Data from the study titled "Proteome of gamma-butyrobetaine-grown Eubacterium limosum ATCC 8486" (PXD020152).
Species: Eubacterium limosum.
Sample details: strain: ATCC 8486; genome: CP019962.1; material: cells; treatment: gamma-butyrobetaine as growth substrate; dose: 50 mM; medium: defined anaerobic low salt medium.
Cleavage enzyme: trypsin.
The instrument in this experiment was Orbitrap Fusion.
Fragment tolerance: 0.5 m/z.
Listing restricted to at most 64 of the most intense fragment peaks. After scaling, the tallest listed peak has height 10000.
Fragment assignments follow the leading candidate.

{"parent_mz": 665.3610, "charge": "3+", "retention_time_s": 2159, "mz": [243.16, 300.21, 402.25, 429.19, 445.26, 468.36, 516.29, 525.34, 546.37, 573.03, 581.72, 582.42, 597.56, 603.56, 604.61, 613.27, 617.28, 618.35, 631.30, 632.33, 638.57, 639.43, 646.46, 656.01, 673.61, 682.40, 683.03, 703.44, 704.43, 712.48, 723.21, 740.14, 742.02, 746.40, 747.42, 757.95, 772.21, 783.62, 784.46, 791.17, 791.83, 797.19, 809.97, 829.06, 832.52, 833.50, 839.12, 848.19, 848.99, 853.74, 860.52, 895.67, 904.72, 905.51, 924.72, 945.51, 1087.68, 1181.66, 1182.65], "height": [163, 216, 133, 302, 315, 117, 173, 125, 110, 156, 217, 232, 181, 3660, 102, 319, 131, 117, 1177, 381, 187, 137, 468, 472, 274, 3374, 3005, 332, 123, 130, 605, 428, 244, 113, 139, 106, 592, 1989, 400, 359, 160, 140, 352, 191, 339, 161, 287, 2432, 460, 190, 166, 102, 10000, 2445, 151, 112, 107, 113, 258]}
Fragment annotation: 904.72 y17++, 603.56 y17+++, 682.40 y13++, 848.19 y16++, 783.62 y15++, 631.30 b6, 646.46 y6, 632.33 b6 M+1, 832.52 y8, 703.44 y7, 613.27 b6-H2O, 429.19 b4, 839.12 y16-H2O++, 581.72 b11++, 300.21 b3, 833.50 y8 M+1, 704.43 y7 M+1
Likeliest peptide: SVLESDPHALIEGMIIAAK
Confidence: 0.99
PTMs: none
Formula: C88H148N22O28S
Precursor neutral mass: 1993.061 Da
Order not fixed by the main ion series: S1-V2, S5-D6, P7-I11, M14-K19